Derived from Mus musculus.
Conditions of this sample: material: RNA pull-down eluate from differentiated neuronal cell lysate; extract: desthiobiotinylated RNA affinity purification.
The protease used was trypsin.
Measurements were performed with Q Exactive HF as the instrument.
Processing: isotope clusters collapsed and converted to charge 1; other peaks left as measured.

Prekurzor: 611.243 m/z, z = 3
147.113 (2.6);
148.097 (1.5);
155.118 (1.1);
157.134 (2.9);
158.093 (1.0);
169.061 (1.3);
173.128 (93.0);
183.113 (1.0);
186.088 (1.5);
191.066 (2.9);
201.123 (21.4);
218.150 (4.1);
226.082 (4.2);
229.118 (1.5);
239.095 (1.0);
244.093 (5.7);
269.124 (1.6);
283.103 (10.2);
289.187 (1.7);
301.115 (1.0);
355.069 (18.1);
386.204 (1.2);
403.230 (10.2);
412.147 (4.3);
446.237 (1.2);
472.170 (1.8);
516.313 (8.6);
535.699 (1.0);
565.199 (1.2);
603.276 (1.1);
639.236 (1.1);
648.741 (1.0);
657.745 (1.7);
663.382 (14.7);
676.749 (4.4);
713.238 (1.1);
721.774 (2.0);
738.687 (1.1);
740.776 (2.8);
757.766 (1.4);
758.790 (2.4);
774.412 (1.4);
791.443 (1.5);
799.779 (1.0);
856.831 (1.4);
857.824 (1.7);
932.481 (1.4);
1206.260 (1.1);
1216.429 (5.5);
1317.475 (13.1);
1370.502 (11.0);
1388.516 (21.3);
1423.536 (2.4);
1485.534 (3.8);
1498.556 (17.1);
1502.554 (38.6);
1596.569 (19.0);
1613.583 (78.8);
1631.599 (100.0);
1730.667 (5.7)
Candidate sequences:
* TVENATSGETLEENGAGD and a calcium ion in place of two protons (+37.947 Da), position not fixed by the fragments (0.40)
Fragment ions: 191.07 y2, 1216.43 y12, 1317.48 y13, 1388.52 y14, 1502.55 y15, 1631.60 y16, 1730.67 y17, 201.12 b2, 244.09 y3-H2O, 301.12 y4-H2O, 1370.50 y14-H2O, 1485.53 y15-NH3, 1613.58 y16-H2O, 183.11 b2-H2O, 173.13 a2, 158.09 internal-NA-CO, 186.09 internal-NA, 229.12 internal-VE